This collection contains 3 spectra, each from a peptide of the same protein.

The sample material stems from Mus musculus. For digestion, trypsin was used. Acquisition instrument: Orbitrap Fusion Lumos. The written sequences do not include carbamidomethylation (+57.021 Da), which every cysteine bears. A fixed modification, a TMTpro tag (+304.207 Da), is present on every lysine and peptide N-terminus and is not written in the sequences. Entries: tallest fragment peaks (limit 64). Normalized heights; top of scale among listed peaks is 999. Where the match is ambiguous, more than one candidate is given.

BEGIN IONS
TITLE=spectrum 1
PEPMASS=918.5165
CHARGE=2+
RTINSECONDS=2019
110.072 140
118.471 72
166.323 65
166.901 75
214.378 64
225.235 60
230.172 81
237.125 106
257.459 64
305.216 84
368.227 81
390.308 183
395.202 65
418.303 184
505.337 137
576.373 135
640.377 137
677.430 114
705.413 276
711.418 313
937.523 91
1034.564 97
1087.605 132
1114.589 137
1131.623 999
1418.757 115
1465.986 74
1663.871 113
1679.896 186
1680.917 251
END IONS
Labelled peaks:
640.377	y6+
711.418	y7+ +A
937.523	y9+ +PE
1034.564	y10+ +P
1131.623	y11+ +P
1418.757	y14+ +SAE
418.303	b1+ +L
505.337	b2+ +S
576.373	b3+ +A
705.413	b4+ +E
368.227	y3-NH3+
1114.589	y11-NH3+
390.308	a1+
305.216	tag ion
Proposed peptides:
  LSAEPPPEAPGTPLR (near certain)

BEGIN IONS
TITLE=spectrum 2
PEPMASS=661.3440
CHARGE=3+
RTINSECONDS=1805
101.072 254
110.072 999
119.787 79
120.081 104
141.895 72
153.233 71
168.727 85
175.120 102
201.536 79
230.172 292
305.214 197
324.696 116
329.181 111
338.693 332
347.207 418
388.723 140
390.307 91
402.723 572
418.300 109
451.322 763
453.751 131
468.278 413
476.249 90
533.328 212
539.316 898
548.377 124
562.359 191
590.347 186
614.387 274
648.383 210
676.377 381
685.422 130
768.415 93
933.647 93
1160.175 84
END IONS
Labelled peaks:
451.322	y1+ +K
614.387	y2+ +Y
685.422	y3+ +A
468.278	b1+ +Y
539.316	b2+ +A
676.377	b3+ +H
338.693	b3++
402.723	b4++ +Q
476.249	b5++ +F
648.383	a3+
101.072	Imm-Q
110.072	Imm-H
120.081	Imm-F
305.214	tag ion
Proposed peptides:
  YAHQFADCAYK (near certain)

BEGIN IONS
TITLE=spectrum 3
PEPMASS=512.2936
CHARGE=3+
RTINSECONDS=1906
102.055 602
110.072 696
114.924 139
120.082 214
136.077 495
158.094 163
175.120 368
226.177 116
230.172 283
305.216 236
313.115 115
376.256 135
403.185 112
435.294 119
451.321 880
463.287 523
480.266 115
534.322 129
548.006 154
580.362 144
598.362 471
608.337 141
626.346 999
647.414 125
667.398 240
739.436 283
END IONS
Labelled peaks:
451.321	y1+ +K
580.362	y2+ +E
667.398	y3+ +S
376.256	b1+ +A
463.287	b2+ +S
626.346	b3+ +Y
739.436	b4+ +L
608.337	b3-H2O+
435.294	a2+
598.362	a3+
102.055	Imm-E
136.077	Imm-Y
305.216	tag ion
Proposed peptides:
  ASYLESEK (near certain)

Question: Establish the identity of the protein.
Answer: Immunoglobulin superfamily containing leucine-rich repeat protein 2 (Islr2, Q5RKR3).

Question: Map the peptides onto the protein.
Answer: YAHQFADCAYK (30-40), LSAEPPPEAPGTPLR (237-251), ASYLESEK (649-656).

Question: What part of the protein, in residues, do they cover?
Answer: 34 out of 745 residues (5%).